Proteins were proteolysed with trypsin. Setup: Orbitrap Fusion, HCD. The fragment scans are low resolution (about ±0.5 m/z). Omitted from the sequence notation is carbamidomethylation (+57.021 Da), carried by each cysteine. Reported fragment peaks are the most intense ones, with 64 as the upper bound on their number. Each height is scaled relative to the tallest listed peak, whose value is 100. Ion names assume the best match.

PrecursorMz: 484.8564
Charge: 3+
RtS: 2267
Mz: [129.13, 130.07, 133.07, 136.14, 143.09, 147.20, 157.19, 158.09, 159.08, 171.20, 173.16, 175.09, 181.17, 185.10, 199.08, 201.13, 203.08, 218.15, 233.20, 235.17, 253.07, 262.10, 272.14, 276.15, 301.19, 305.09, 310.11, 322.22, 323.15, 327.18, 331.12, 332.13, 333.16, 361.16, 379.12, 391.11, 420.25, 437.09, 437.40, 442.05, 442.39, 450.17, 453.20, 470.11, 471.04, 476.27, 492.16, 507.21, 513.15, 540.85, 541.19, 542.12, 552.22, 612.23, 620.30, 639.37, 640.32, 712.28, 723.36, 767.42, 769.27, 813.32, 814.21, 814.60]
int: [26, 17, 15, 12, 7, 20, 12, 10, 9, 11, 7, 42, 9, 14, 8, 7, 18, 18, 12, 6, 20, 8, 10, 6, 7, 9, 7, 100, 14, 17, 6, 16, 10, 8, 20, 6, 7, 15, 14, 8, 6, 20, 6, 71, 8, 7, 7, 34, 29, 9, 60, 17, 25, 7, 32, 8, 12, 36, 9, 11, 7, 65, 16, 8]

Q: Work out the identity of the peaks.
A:
175.09	y1 +R
322.22	y2 +F
437.09	y3 +D
552.22	y4 +D
712.28	y5 +C
813.32	y6 +T
492.16	y8 2+ +AV
253.07	b2 +HD
310.11	b3 +G
470.11	b4 +C
541.19	b5 +A
640.32	b6 +V
420.25	y3-NH3
513.15	a5
471.04	b4 13C
542.12	b5 13C
814.21	y6 13C

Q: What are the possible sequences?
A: HDGCAVTCDDFR
P(correct): 99%

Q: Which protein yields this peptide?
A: Aminopeptidase N (AB1Y20_007280, A0AB34IX24), residues 446 to 457.

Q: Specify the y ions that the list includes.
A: y1, y2, y3, y4, y5, y6 and y8.

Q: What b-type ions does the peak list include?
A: b2, b3, b4, b5 and b6.

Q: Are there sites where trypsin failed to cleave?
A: Zero.